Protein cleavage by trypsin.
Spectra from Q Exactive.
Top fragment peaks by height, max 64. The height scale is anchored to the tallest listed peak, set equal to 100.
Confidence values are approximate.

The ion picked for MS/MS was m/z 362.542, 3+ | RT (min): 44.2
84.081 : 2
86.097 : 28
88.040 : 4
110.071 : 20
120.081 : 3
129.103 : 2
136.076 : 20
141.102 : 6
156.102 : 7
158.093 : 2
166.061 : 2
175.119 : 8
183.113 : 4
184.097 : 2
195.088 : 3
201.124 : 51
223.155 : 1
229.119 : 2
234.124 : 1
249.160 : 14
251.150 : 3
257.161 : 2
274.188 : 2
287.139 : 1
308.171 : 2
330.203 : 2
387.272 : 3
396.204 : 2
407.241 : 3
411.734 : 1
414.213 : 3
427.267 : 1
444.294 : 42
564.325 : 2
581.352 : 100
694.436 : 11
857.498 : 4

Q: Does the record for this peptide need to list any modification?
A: Negative.

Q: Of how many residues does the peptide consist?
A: Residue count: 9.

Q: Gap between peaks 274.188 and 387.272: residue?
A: Subtraction gives 113.084, which matches the residue mass of leucine or isoleucine (L/I) (113.084).

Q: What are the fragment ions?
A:
- 175.12: y1 +R
- 274.19: y2 +V
- 387.27: y3 +L
- 444.29: y4 +G
- 581.35: y5 +H
- 694.44: y6 +I
- 857.50: y7 +Y
- 229.12: b2 +DI
- 158.09: y1-NH3
- 257.16: y2-NH3
- 427.27: y4-NH3
- 564.33: y5-NH3
- 88.04: a1
- 201.12: a2
- 195.09: int(HG)
- 223.16: int(IH-CO)
- 251.15: int(IH)
- 308.17: int(IHG)
- 407.24: int(HGLV)
- 414.21: int(YIH)
- 86.10: imm(L/I)
- 110.07: imm(H)
- 136.08: imm(Y)

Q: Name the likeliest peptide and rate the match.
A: DIYIHGLVR
How sure: firm, 99%
Runners-up: -

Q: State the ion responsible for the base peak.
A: m/z 581.352 is due to y5, that is, the last 5 residues (HGLVR), charge 1+.